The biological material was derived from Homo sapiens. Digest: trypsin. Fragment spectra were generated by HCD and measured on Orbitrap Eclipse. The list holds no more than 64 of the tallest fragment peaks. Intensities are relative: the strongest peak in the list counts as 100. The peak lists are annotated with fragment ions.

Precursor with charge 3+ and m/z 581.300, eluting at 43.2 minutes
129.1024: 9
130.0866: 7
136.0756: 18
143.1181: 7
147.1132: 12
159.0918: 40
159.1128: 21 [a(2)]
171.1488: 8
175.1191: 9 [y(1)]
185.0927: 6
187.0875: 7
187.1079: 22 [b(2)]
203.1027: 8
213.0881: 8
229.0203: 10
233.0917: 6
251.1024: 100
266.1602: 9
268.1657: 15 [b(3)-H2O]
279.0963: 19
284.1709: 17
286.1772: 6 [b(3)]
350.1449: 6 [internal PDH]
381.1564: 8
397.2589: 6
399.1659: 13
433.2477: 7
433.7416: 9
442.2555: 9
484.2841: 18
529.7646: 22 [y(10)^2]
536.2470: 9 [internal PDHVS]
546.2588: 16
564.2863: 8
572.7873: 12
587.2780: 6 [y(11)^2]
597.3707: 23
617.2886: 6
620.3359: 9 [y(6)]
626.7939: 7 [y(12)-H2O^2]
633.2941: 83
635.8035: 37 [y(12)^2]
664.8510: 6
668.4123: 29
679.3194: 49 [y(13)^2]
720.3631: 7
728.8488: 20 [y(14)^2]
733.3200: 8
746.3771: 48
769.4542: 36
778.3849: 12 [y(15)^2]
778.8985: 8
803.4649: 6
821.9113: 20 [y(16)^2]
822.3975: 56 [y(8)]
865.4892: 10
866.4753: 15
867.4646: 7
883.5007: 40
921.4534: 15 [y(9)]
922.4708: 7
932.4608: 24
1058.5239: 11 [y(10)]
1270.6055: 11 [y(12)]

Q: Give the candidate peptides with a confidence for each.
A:
1. VSVVSPDHVSDSTVSAR, 0.90